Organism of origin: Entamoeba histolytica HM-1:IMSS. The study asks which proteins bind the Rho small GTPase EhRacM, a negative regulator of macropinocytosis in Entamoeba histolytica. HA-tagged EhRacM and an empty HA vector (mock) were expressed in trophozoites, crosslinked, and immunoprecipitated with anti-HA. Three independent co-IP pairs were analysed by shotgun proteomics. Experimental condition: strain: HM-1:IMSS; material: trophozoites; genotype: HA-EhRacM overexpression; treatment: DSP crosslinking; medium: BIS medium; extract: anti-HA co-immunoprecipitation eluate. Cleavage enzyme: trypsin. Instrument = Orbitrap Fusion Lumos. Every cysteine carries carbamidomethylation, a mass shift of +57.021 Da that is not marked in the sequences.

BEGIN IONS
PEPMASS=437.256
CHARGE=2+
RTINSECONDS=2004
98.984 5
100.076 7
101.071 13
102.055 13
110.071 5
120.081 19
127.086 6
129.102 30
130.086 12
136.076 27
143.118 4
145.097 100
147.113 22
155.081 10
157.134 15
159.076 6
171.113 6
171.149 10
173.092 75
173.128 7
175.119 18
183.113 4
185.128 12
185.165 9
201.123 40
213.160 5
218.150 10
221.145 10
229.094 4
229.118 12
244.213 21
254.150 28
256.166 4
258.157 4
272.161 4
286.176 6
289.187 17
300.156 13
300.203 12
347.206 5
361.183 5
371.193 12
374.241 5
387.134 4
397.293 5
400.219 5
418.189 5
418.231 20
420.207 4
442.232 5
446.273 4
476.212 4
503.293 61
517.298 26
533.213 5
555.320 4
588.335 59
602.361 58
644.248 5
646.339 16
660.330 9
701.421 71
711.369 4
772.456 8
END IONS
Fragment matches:
102.055,immonium E
129.102,y1-H2O
130.086,y1-NH3
143.118,AV-CO internal
145.097,a2
147.113,y1
155.081,b2-H2O
157.134,AL-CO internal
171.113,AV internal
173.092,b2
185.128,AL internal
201.123,y2-NH3
218.150,y2
229.118,VE internal
256.166,ALA internal
272.161,y3-NH3
286.176,b3
289.187,y3
300.156,AVE internal
371.193,AVEA internal
400.219,y4-H2O
418.231,y4
517.298,y5
588.335,y6
701.421,y7
772.456,y8
Plausible peptides:
- TALAVEAAK - 99%
Modified residues: none
Elemental formula: C38H68N10O13
Matched intensity: 59%
Backbone bonds with an ion: 8 of 8
Protein match: Vesicle-fusing ATPase (EHI_004640, C4LYS4)
Protein positions: 534-542
Organism: Entamoeba histolytica
Residues the ladder does not order: none